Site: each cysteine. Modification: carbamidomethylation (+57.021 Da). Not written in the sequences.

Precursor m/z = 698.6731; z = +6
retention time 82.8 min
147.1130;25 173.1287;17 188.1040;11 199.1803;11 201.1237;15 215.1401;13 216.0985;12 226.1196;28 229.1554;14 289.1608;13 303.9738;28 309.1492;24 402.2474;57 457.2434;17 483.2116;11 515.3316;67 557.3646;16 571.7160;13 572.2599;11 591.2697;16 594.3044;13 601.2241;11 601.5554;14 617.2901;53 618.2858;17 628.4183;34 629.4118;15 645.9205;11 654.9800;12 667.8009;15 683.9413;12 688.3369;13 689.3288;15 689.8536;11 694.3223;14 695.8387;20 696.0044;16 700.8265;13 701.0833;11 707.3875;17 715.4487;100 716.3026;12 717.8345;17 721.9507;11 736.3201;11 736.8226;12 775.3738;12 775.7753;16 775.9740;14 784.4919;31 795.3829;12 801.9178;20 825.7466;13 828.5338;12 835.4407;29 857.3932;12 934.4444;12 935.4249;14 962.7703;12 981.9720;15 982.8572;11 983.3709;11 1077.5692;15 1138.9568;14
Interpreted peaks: [(147.1130, "y1"), (457.2434, "y3"), (594.3044, "y4"), (707.3875, "y5"), (835.4407, "y6"), (1077.5692, "y8"), (981.9720, "y16++"), (654.9800, "y16+++"), (216.0985, "b2"), (667.8009, "b11++"), (736.3201, "b12++"), (857.3932, "b14++"), (935.4249, "b16++"), (188.1040, "a2"), (695.8387, "prec-NH3^6"), (696.0044, "prec-NH3^6 iso1"), (736.8226, "b12++ iso1")]
Assignment: NTVHDQEHIMEHLEGVINKPEAEM(ox)SPQELQLHYFK, probability 90%
Precursor error: +1.5 ppm
Order not shown by the fragments: N1-T2, V3-E11, L13-E14, G15-V16, I17-K19, P20-Q27, E28-L29, Y33-F34

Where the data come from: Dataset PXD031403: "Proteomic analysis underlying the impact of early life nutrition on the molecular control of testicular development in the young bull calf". The sample was taken from Bos taurus. Recorded for this sample: material: testes parenchyma. The protease used was trypsin. Fragmentation was carried out by HCD, with Q Exactive as the instrument.